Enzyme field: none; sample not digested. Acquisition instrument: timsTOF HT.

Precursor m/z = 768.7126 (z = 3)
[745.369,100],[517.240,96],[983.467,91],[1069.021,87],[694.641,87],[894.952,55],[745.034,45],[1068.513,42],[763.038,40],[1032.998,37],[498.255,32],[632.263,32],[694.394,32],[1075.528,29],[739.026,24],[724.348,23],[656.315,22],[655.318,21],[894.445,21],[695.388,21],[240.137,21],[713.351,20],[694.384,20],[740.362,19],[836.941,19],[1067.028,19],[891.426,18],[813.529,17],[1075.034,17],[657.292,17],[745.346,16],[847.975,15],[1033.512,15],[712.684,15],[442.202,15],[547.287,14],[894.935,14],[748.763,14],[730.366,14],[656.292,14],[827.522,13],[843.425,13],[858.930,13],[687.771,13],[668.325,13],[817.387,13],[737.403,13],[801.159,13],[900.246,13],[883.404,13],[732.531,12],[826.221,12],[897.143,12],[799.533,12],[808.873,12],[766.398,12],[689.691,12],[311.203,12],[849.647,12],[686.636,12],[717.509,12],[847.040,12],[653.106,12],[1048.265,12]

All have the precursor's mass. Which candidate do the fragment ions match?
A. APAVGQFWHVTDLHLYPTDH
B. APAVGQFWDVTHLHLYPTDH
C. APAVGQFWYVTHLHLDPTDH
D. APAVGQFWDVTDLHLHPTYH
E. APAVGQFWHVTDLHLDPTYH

Answer: E

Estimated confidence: high, 99%
Peak assignments:
745.369 → y19+++ isotope
517.240 → y4+
983.467 → y16++
1069.021 → y18++ isotope
745.034 → y19+++
1068.513 → y18++
763.038 → precursor-NH3+++
1032.998 → y17++
498.255 → y8++
632.263 → y5+
1075.528 → b10-H2O+
724.348 → y12++
655.318 → b12++
894.445 → b16++
240.137 → b3+
836.941 → b15++
1075.034 → b19++
745.346 → y6+
712.684 → y18+++
547.287 → b10++
817.387 → y13++